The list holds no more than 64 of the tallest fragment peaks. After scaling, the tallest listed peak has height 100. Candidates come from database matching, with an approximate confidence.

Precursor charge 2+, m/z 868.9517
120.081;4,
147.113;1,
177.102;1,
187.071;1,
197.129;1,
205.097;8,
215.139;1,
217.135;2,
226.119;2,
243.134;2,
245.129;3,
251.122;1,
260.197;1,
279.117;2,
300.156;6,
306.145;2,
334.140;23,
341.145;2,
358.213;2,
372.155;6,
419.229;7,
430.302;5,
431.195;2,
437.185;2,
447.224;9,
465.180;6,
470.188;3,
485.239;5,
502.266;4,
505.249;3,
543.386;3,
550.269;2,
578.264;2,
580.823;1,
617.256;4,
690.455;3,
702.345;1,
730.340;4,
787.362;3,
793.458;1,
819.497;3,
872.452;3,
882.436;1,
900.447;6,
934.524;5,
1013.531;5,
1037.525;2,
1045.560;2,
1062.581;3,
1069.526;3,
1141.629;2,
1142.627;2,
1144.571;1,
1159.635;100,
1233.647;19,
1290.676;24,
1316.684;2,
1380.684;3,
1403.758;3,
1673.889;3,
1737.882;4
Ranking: {"FGEIMPQDEFIGLIK": 0.99}
Calculated monoisotopic mass: 1735.8855 Da | Matched intensity: 74% | Bonds covered: 12 of 14 | Residues whose order the peaks leave open: F1-G2, G12-L13
Labelled peaks: 120.081 [immonium F]; 147.113 [y1]; 177.102 [a2]; 187.071 [internal GE]; 205.097 [b2]; 215.139 [internal EI-CO]; 217.135 [internal IM-CO]; 226.119 [internal PQ]; 243.134 [internal EI]; 245.129 [internal IM]; 260.197 [y2]; 300.156 [internal GEI]; 306.145 [a3]; 334.140 [b3]; 341.145 [internal PQD]; 419.229 [a4]; 430.302 [y4]; 431.195 [internal GEIM]; 447.224 [b4]; 470.188 [internal PQDE]; 543.386 [y5]; 550.269 [a5]; 578.264 [b5]; 617.256 [internal PQDEF]; 690.455 [y6]; 730.340 [internal PQDEFI]; 819.497 [y7]; 934.524 [y8]; 1045.560 [y9-NH3]; 1062.581 [y9]; 1141.629 [y10-H2O]; 1142.627 [y10-H2O 13C]; 1159.635 [y10]; 1290.676 [y11]; 1403.758 [y12]

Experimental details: Protein digestion was performed with trypsin. Spectra were acquired on Orbitrap Exploris 480.